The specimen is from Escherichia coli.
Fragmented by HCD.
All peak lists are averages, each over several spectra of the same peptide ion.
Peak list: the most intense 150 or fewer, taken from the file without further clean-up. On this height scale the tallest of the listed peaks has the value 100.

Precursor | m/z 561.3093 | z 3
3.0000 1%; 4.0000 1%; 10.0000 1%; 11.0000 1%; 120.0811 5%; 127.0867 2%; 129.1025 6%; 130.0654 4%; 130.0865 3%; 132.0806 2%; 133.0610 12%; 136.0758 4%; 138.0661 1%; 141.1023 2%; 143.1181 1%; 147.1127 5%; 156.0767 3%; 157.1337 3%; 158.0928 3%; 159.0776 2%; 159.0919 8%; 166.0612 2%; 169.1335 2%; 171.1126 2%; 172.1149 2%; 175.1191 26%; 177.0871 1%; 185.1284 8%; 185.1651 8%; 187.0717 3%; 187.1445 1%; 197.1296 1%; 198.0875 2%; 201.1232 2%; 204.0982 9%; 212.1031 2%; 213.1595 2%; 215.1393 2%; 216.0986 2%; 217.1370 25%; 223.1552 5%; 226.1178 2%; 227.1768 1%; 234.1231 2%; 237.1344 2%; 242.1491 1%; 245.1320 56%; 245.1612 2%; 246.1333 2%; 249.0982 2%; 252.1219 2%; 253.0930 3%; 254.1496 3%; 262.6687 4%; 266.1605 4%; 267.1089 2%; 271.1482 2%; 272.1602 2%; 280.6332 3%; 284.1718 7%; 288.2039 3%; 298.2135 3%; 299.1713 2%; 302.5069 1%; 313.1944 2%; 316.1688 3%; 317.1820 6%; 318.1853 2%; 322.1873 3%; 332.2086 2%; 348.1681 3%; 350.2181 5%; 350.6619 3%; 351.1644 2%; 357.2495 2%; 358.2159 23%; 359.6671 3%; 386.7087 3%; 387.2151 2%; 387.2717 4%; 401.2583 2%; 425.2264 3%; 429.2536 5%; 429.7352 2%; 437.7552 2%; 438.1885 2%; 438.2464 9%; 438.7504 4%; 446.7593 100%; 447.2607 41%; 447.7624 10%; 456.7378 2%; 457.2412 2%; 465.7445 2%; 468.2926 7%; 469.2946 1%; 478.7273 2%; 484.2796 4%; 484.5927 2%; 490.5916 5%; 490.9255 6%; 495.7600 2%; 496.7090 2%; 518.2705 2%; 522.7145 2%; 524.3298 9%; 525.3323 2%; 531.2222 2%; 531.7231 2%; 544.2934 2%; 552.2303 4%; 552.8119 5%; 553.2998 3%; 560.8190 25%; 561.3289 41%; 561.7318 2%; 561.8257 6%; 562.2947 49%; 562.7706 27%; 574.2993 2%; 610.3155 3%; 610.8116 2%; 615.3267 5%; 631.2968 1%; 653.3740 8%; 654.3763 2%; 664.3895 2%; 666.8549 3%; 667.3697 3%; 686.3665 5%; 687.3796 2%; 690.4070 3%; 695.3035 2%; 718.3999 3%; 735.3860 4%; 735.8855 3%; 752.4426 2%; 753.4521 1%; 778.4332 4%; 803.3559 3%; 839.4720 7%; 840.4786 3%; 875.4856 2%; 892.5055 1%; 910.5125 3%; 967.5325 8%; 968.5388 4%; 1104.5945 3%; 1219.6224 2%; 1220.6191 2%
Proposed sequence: VLHLDHGASVEHVLR
Confidence in the match: 0.99
Modifications: none
Formula: C74H120N24O21
Monoisotopic mass: 1680.9060 Da
Explained intensity: 37%
Order not fixed by the main ion series: V1-L2
Peak annotations: 175.12 -> y1; 288.20 -> y2; 387.27 -> y3; 524.33 -> y4; 262.67 -> y4^2; 653.37 -> y5; 752.44 -> y6; 839.47 -> y7; 910.51 -> y8; 967.53 -> y9; 1104.59 -> y10; 1219.62 -> y11; 610.32 -> y11^2; 666.85 -> y12^2; 735.39 -> y13^2; 490.59 -> y13^3; 213.16 -> b2; 350.22 -> b3; 386.71 -> b7^2; 465.74 -> b9^2; 158.09 -> y1-17; 892.51 -> y8-18; 446.76 -> y8-18^2; 544.29 -> y10-17^2; 332.21 -> b3-18; 456.74 -> b9-18^2; 185.17 -> a2; 159.08 -> internal-AS; 198.09 -> internal-GAS-18; 216.10 -> internal-GAS; 237.13 -> internal-HV; 249.10 -> internal-EH-18; 253.09 -> internal-DH; 267.11 -> internal-EH; 387.22 -> b7^2 13C; 447.26 -> y8-18^2 13C; 447.76 -> y8-18^2 13C2; 457.24 -> b9-18^2 13C; 490.93 -> y13^3 13C; 525.33 -> y4 13C; 610.81 -> y11^2 13C; 654.38 -> y5 13C; 735.89 -> y13^2 13C; 753.45 -> y6 13C; 840.48 -> y7 13C; 968.54 -> y9 13C; 1220.62 -> y11 13C